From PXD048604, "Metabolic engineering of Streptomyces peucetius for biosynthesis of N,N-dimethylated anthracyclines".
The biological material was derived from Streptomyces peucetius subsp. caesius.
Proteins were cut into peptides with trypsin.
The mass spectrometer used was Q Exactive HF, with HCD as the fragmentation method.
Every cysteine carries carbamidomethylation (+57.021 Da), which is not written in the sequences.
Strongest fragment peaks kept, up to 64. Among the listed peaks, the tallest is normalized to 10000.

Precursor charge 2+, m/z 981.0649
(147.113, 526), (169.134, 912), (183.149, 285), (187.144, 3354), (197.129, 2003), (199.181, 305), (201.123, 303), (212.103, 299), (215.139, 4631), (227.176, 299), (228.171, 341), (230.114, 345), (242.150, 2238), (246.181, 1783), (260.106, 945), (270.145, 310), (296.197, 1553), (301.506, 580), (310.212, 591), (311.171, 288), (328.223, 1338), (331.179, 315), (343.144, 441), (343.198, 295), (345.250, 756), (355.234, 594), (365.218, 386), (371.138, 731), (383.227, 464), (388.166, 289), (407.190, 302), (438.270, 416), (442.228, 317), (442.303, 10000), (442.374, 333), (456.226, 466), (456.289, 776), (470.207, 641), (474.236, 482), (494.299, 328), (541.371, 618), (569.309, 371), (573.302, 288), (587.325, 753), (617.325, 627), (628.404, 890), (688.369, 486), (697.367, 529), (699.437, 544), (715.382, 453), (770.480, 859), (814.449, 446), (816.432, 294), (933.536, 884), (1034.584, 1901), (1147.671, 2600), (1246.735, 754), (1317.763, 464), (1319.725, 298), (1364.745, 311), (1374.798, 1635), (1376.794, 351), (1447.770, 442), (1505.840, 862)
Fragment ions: 147.113 y1, 246.181 y2, 345.250 y3, 442.303 y4, 541.371 y5, 628.404 y6, 699.437 y7, 770.480 y8, 933.536 y9, 1034.584 y10, 1147.671 y11, 1246.735 y12, 1374.798 y14, 1505.840 y15, 215.139 b2, 328.223 b3, 587.325 b5, 715.382 b7, 814.449 b8, 228.171 y2-H2O, 197.129 b2-H2O, 310.212 b3-H2O, 438.270 b4-H2O, 569.309 b5-H2O, 697.367 b7-H2O, 187.144 a2, 199.181 internal LL-CO, 212.103 internal AAS-H2O, 227.176 internal LL, 230.114 internal AAS, 242.150 internal LQ, 260.106 internal QM, 296.197 internal VPV, 355.234 internal LLQ, 383.227 internal SVPV, 388.166 internal QMGA, 407.190 internal TYAA
ID: TLLQMGAVLTYAASVPVVK
P(correct): 99%
Lower-ranked matches: none in contention
Precursor mass error: +4.3 ppm
Bonds covered: 16 of 18
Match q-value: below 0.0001
Source protein: Phospho-2-dehydro-3-deoxyheptonate aldolase (OGH68_09270, A0ABY6I3V9)
Position in protein: 92-110
Observed mass: 1960.115 Da